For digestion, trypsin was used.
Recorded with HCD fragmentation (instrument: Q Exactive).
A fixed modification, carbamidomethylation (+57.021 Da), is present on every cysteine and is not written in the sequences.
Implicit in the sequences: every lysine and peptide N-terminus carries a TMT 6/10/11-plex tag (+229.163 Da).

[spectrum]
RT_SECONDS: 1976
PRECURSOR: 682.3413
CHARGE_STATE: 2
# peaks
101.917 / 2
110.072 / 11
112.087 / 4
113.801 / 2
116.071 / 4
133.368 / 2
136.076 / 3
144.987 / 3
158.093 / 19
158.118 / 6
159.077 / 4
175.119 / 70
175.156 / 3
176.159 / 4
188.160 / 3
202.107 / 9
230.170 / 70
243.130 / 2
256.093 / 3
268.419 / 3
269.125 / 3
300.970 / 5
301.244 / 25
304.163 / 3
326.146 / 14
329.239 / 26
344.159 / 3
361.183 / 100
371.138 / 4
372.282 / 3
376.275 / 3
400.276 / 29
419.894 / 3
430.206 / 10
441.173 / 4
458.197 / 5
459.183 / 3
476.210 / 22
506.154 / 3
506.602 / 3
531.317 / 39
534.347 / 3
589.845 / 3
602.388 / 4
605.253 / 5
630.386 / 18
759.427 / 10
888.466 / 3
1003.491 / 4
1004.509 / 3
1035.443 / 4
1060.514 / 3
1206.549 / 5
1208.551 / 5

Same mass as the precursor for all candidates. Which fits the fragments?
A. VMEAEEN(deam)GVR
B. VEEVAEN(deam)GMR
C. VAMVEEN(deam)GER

Answer C: VAMVEEN(deam)GER.

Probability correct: 0.99
Peak assignments: 112.09 is immonium R-17; 158.09 is y1-17; 175.12 is y1; 230.17 is whole tag; 301.24 is a1; 304.16 is y2; 329.24 is b1; 344.16 is y3-17; 361.18 is y3; 372.28 is a2; 400.28 is b2; 458.20 is y4-18; 459.18 is y4-17; 476.21 is y4; 531.32 is b3; 602.39 is a4; 605.25 is y5; 630.39 is b4; 759.43 is b5; 888.47 is b6; 1003.49 is b7; 1035.44 is y9; 1060.51 is b8